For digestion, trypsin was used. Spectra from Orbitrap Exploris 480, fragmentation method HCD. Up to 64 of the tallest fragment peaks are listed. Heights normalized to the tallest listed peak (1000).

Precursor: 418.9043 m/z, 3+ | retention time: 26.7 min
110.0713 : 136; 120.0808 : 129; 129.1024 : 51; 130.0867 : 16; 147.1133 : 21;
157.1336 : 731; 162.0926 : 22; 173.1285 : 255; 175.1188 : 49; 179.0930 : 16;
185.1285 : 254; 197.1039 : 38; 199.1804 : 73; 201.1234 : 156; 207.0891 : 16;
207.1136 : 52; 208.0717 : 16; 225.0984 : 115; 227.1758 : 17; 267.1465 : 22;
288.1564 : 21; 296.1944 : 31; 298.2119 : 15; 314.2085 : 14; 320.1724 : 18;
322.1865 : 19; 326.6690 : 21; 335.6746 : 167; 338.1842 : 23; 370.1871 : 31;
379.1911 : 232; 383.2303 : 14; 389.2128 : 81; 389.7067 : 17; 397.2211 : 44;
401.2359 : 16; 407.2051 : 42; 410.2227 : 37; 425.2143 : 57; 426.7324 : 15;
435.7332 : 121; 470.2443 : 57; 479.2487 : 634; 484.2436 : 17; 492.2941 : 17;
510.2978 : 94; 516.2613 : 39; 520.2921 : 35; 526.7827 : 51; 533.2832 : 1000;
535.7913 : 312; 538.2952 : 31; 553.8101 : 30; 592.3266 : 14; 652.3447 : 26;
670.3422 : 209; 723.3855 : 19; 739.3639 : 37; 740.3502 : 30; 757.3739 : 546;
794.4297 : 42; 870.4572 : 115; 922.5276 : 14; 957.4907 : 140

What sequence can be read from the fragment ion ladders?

For precursor m/z 418.9043 and charge 3+: neutral mass 1253.691 Da.

y series read C-terminus first; origin at water plus a proton (19.018):
y1 175.1188: +156.1010 = R
y2 322.1865: +147.0677 = F
y4 533.2832: +211.0967 = tentatively N + P, order unknown
y5 670.3422: +137.0590 = H
y6 757.3739: +87.0317 = S
y7 870.4572: +113.0833 = L/I
y8 957.4907: +87.0335 = S
Difference between MH+ and the last y ion: 297.21 = an unread stretch

Starting from a proton (1.007), the b series reads from the N-terminus:
b2 185.1285: +184.1212 = tentatively A + L/I, order unknown
b3 298.2119: +113.0834 = L/I

Putting the steps together: <184.1212>LSLSH<211.0967>FR. This is not a full sequence. L = Leu or Ile.

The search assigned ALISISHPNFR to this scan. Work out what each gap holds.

The gap of 184.1212 is AL, calculated 184.121.
The gap of 211.0967 is PN, calculated 211.096.
Its calculated mass is 1253.688 Da, and the precursor gives 1253.691.

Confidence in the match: very high
Marked peaks: imm(H) at 110.07; imm(F) at 120.08; a2+ at 157.13; internal-IS-CO at 173.13; y1+ at 175.12; b2+ at 185.13; internal-SH-CO at 197.10; internal-LI-CO at 199.18; internal-IS at 201.12; internal-SH-H2O at 207.09; internal-SH at 225.10; internal-LI at 227.18; y4++ at 267.15; internal-SIS at 288.16; internal-LIS-H2O at 296.19; b3+ at 298.21; internal-LIS at 314.21; internal-ISH-H2O at 320.17; y2+ at 322.19; y5++ at 335.67; internal-ISH at 338.18; y6-H2O++ at 370.19; y6++ at 379.19; b8-H2O++ at 401.24; internal-SISH at 425.21; y7++ at 435.73; y8-H2O++ at 470.24; y8++ at 479.25; y4-NH3+ at 516.26; y9-H2O++ at 526.78; y4+ at 533.28; y9++ at 535.79; y10++ at 592.33; y5+ at 670.34; y6-H2O+ at 739.36; y6-NH3+ at 740.35; y6+ at 757.37; y7+ at 870.46; y8+ at 957.49